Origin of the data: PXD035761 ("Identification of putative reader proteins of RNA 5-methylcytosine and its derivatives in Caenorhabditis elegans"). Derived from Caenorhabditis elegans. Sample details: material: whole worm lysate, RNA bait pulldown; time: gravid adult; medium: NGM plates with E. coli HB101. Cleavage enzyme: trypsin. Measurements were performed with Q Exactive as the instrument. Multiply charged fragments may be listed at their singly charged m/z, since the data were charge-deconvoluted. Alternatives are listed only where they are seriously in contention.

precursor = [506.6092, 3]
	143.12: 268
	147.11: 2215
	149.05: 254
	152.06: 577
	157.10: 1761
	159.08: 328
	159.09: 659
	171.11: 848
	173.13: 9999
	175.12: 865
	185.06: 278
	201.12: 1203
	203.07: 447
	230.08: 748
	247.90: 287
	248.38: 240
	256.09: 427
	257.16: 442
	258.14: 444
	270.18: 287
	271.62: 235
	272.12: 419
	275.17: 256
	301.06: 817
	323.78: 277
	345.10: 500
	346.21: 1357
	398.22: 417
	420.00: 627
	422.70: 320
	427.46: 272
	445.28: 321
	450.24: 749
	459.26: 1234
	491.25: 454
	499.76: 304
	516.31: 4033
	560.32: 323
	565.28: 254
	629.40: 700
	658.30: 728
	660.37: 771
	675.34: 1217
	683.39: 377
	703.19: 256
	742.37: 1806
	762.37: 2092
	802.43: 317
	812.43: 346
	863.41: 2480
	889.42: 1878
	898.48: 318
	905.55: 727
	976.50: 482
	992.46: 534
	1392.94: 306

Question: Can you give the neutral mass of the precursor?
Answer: It comes to 1516.806 Da, via (m/z − 1.00728) × 3.

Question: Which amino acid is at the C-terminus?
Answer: Lysine, written K.

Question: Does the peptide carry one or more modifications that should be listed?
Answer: No, none to report.

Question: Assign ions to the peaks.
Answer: 147.11 [y1 +K], 275.17 [y2 +Q], 346.21 [y3 +A], 445.28 [y4 +V], 516.31 [y5 +A], 629.40 [y6 +I], 398.22 [b3 +FLH], 889.42 [b7], 257.16 [y2-18], 258.14 [y2-17]

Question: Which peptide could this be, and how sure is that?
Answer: FLHTENFIAVAQK, probability 99%

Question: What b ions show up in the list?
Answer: b3 and b7.